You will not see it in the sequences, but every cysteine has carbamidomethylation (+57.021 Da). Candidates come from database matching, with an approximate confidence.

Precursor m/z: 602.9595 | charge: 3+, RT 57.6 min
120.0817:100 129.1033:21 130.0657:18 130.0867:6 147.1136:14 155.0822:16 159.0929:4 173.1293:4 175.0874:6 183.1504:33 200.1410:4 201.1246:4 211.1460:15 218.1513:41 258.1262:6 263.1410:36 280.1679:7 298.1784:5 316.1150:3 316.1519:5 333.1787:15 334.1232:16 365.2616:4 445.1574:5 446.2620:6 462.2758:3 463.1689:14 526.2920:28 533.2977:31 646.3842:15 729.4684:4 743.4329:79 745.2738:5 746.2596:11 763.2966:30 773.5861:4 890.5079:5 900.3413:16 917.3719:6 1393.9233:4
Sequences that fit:
  WM[+15.9949]EWNPGFPLSIDAK: 0.99
Modified residues: oxidation on M2 | Calculated monoisotopic mass: 1805.8447 Da | Share of listed intensity explained: 86% | Species: Homo sapiens | Observed mass: 1805.857 Da | Residues the ladder does not order: W1-M2, W4-N5, P6-G7
Labelled peaks:
mz,ion
147.1136,y1
218.1513,y2
333.1787,y3
446.2620,y4
533.2977,y5
646.3842,y6
743.4329,y7
890.5079,y8
334.1232,b2
463.1689,b3
763.2966,b5
917.3719,b7
129.1033,y1-H2O
130.0867,y1-NH3
200.1410,y2-H2O
201.1246,y2-NH3
316.1519,y3-NH3
316.1150,b2-H2O
445.1574,b3-H2O
745.2738,b5-H2O
746.2596,b5-NH3
900.3413,b7-NH3
155.0822,internal-PG
183.1504,internal-PL-CO
211.1460,internal-PL
280.1679,internal-PLS-H2O
298.1784,internal-PLS
526.2920,internal-PLSID
120.0817,immonium F
159.0929,immonium W

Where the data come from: Sample organism: Homo sapiens. The digesting enzyme was trypsin. Peptide fragmentation: HCD.